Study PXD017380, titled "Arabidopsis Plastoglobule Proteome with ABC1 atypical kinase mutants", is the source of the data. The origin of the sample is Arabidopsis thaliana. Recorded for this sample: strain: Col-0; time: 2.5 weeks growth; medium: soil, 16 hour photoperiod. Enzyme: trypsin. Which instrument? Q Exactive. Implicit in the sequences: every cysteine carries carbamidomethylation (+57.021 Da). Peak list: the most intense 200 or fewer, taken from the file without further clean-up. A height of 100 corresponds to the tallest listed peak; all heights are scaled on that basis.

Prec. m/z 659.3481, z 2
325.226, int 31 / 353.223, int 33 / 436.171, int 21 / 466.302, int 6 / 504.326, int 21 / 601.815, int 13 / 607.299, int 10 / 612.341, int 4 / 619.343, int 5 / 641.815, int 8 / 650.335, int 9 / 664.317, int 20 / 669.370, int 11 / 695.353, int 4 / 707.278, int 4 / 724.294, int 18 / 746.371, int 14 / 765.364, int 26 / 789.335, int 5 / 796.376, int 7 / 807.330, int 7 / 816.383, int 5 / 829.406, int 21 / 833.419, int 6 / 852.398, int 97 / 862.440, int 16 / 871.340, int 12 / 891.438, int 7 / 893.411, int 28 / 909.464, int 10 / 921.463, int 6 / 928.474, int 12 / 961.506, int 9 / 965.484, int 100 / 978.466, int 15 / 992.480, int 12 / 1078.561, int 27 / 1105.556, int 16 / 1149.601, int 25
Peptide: PAAIISTGGGFGGGR
Est. probability: 0.90
Competing matches: none found
Precursor mass error: -1.6 ppm
Explained intensity: 57%
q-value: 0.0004
Order not shown by the fragments: P1-A2, G9-R15
Peak annotations:
- 607.299: y7
- 664.317: y8
- 765.364: y9
- 852.398: y10
- 965.484: y11
- 1078.561: y12
- 1149.601: y13
- 353.223: b4
- 466.302: b5
- 601.815: y14-H2O(2+)
- 325.226: a4
- 650.335: p-H2O(2+)